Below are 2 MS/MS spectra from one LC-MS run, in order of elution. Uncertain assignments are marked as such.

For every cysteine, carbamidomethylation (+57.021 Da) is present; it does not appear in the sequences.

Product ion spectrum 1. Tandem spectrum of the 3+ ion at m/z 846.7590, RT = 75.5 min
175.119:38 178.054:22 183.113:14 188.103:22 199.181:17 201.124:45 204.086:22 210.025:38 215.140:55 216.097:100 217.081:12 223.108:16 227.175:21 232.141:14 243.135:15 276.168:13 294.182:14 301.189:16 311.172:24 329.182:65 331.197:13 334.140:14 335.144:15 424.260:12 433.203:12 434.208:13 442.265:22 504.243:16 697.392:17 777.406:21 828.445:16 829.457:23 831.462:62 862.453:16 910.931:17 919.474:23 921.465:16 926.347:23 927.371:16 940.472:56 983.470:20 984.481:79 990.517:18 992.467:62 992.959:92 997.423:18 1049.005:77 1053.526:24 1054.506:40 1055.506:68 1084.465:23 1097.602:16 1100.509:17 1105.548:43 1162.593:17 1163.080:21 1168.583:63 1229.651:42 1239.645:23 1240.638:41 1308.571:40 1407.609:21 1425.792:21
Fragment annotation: 175.119 [y1] | 215.140 [b2] | 276.168 [y2] | 301.189 [a3] | 311.172 [b3-H2O] | 329.182 [b3] | 424.260 [b4-H2O] | 442.265 [b4] | 984.481 [y16++] | 1049.005 [y17++] | 1105.548 [y18++]
ID: LTNLEYMLESEDRGVQRDLTR
Est. probability: 0.90
Mods: none
Mass error: +0.3 ppm
Matched intensity: 23%
Protein match: Inactive serine/threonine-protein kinase TEX14 (TEX14, Q8IWB6)
Stretches of unproven order: L1-T2, Y6-L19

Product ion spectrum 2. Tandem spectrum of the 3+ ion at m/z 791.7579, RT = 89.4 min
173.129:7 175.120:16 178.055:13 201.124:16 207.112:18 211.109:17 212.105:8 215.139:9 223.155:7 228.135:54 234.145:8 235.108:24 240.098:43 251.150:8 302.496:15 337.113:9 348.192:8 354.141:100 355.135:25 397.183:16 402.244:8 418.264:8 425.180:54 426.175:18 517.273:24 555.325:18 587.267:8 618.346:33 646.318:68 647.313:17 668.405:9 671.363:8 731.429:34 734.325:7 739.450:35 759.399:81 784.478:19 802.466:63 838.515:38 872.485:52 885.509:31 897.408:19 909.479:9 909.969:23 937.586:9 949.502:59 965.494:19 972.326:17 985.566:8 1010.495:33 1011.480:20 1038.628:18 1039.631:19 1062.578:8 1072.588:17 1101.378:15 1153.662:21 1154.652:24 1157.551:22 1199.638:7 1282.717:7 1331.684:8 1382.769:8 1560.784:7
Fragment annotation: nothing assigned
ID: unassigned

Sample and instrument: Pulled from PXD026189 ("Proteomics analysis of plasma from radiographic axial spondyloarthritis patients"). Organism of origin: Homo sapiens. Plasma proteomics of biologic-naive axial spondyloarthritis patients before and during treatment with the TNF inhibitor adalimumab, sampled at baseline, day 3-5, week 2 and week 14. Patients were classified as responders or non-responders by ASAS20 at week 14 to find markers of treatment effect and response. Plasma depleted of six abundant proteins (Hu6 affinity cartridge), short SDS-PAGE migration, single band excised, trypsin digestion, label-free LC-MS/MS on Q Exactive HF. Sample details: material: depleted plasma; treatment: adalimumab; clinical group: axial spondyloarthritis, non-responder. The digesting enzyme was trypsin. Instrument = Q Exactive HF.